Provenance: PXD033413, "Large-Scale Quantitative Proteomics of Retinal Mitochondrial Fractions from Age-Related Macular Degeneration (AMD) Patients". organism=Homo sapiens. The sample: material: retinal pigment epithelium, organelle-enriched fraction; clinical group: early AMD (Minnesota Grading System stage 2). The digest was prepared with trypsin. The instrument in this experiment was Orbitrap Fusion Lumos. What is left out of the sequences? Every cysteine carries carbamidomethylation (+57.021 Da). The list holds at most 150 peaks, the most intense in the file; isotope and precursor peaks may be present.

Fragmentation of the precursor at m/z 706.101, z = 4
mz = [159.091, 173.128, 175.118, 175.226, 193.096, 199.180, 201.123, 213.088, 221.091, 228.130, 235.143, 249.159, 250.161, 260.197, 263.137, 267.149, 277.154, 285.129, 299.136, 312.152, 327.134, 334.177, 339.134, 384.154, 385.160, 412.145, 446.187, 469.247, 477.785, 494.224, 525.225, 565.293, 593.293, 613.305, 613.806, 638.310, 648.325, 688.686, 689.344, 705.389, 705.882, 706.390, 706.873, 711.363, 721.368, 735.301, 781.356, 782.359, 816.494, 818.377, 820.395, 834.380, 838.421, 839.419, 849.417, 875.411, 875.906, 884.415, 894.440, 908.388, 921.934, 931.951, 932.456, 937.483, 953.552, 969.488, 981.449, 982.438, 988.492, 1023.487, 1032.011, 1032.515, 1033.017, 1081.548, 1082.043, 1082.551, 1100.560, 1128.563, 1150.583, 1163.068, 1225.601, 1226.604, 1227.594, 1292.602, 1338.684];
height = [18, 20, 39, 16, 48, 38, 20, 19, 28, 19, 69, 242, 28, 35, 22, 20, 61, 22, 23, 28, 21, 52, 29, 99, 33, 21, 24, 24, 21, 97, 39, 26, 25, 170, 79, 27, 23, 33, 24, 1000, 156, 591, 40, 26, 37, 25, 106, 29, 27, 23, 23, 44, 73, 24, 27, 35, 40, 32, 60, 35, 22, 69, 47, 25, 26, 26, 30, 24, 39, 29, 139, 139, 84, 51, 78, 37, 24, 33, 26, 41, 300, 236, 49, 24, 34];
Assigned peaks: {"173.128": "int. SI-CO", "175.118": "y1", "193.096": "int. YG-CO", "201.123": "int. SI", "221.091": "int. YG", "235.143": "int. YV-CO", "249.159": "a2", "250.161": "a2 13C", "263.137": "int. YV", "277.154": "b2", "299.136": "int. YY-CO", "327.134": "int. YY", "334.177": "b3", "384.154": "int. YGY", "385.160": "int. YGY 13C", "525.225": "int. INCH", "613.305": "y10++", "613.806": "y10++ 13C", "721.368": "y18+++", "781.356": "y6", "782.359": "y6 13C", "838.421": "b14-H2O++", "875.411": "y14++", "875.906": "y14++ 13C", "894.440": "y7", "931.951": "y15++", "932.456": "y15++ 13C", "988.492": "y16++", "1032.011": "y17++", "1032.515": "y17++ 13C", "1033.017": "y17++ 13C2", "1081.548": "y18++", "1082.043": "y18++ 13C", "1082.551": "y18++ 13C2", "1163.068": "y19++", "1225.601": "y10", "1226.604": "y10 13C", "1338.684": "y11"}
Candidate: LYGYYVSIINCHLPPHISNNYQR
Probability correct: 99%
Elemental formula: C129H189N35O35S
Calculated mass: 2820.3806 Da
Bond coverage: 13 of 22
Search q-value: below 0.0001
Protein's organism: Homo sapiens